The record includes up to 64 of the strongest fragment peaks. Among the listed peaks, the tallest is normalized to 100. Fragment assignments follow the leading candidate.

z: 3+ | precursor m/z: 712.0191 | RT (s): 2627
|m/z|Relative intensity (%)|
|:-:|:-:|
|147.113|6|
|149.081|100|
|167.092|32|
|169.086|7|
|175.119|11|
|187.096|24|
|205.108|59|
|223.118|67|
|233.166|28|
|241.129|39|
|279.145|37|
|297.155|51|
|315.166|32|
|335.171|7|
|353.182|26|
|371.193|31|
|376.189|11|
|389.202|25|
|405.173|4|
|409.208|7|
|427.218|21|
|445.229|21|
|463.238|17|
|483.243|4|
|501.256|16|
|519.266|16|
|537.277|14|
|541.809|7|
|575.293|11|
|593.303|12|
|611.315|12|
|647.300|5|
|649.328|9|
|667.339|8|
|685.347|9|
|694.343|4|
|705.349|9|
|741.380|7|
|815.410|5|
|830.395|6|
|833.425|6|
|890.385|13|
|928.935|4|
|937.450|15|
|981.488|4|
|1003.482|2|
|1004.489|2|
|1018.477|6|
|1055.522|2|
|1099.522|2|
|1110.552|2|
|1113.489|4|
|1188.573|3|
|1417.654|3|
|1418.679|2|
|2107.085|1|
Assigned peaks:
* 175.12 = y1 +R
* 405.17 = y3 +DD
* 647.30 = y5 +EL
* 890.39 = y7 +NE
* 1018.48 = y8 +K
* 1188.57 = y10 +GL
* 1417.65 = y12 +DN
* 830.40 = y14^2 +NK
* 937.45 = y16^2 +DV
* 376.19 = b3 +FLD
* 1003.48 = b9
* 928.94 = y16-NH3^2
* 233.17 = a2
* 1004.49 = b9 isotope
Candidate: FLDVNKDNGLKNEELDDR (0.90)
Precursor mass error: +0.8 ppm
Bonds covered: 11 of 17
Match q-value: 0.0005
Protein's organism: Plasmodium falciparum
Measured neutral mass: 2133.035 Da

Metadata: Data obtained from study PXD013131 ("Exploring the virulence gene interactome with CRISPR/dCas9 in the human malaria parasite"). Species: Plasmodium falciparum 3D7. Formaldehyde cross-linked ring-stage parasites, nuclear chromatin sonicated, anti-HA immunoprecipitation of dCas9-3HA, on-bead trypsin/LysC digestion, C18 StageTip desalting; nanoLC-MS/MS data-dependent label-free on Q Exactive HF-X. Recorded for this sample: strain: 3D7. Proteins were cut into peptides with trypsin. Instrument = Q Exactive HF-X; fragmentation = HCD.